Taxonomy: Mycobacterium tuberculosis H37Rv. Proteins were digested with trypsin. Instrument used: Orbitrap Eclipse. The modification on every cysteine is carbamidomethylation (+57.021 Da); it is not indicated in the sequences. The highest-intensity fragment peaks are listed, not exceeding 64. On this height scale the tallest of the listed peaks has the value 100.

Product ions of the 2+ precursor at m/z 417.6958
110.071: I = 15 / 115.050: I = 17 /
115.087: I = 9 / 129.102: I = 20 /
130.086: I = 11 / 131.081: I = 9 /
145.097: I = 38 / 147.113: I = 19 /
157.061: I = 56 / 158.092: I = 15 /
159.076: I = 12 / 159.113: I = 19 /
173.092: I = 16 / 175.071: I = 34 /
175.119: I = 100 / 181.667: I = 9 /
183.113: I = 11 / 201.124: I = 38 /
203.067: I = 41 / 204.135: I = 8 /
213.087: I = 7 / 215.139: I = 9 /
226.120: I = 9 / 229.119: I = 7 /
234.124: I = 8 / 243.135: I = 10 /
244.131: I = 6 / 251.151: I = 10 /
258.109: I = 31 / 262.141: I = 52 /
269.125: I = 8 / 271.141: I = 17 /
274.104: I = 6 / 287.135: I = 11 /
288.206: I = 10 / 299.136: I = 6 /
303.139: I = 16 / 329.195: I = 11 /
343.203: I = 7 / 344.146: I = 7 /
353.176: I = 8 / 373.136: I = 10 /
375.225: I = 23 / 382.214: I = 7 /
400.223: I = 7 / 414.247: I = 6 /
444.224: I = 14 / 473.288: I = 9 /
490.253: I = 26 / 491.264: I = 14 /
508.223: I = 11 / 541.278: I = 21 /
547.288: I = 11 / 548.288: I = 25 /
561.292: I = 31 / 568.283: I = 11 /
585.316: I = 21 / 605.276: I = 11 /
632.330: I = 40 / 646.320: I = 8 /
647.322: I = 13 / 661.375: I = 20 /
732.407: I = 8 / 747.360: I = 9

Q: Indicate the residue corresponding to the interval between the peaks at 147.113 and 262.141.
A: The spacing comes out at 115.028. That corresponds to aspartate (D), residue mass 115.027.

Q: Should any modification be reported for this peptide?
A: No, nothing to report.

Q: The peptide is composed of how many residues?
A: Peptide length = 8 residues.

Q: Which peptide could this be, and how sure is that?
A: SDAADIDK
ID confidence: 0.99

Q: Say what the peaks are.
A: 129.102: y1-H2O+; 130.086: y1-NH3+; 147.113: y1+; 175.071: a2+; 203.067: b2+; 244.131: y2-H2O+; 258.109: int(DAA); 262.141: y2+; 274.104: b3+; 344.146: int(DID); 373.136: int(DAAD); 375.225: y3+; 490.253: y4+; 561.292: y5+; 632.330: y6+; 747.360: y7+

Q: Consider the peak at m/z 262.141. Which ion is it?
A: What appears at m/z 262.141 is y2+, namely the last 2 residues (DK), charge 1+.

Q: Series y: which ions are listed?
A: y1, y2, y3, y4, y5, y6 and y7.

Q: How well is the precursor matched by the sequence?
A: m/z (calc) = 417.6956; error = +0.4 ppm.